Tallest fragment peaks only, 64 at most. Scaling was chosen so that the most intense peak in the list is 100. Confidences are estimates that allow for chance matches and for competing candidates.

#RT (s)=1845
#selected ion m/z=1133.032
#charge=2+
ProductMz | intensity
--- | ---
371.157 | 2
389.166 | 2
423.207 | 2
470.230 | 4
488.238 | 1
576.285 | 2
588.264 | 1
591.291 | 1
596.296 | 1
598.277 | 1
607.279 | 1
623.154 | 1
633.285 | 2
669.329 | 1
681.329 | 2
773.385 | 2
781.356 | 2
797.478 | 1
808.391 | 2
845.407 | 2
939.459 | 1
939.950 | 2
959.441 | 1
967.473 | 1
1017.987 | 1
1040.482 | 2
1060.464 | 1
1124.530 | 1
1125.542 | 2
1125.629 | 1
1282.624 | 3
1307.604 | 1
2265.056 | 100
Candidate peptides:
1. TEGTVYFANGPAVNYHNAPDK (prob. 90%)
Mods: none
Chemical formula: C101H145N27O33
Calculated monoisotopic mass: 2264.0498 Da
Bonds covered: 7 of 20
Organism: Caulobacter vibrioides
Measured neutral mass: 2264.049 Da
Residues the ladder does not order: T1-E2, G3-T4, Y6-N9, P11-V13, N14-Y15, H16-K21
Assigned peaks: 681.329 = y(6), 1282.624 = y(12), 1017.987 = y(19)^2, 389.166 = b(4), 488.238 = b(5), 1040.482 = b(10), 1307.604 = b(13), 371.157 = b(4)-H2O, 470.230 = b(5)-H2O, 633.285 = b(6)-H2O, 1124.530 = prec-NH3^2, 2265.056 = prec

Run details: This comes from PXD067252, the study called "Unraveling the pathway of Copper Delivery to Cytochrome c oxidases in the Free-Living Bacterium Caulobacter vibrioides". The sample is from Caulobacter vibrioides NA1000. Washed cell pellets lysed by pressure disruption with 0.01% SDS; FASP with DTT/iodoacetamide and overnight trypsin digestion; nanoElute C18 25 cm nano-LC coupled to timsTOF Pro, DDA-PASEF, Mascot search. Recorded for this sample: strain: NA1000; material: whole cells. Proteins were digested with trypsin. Note that the instrument was timsTOF Pro.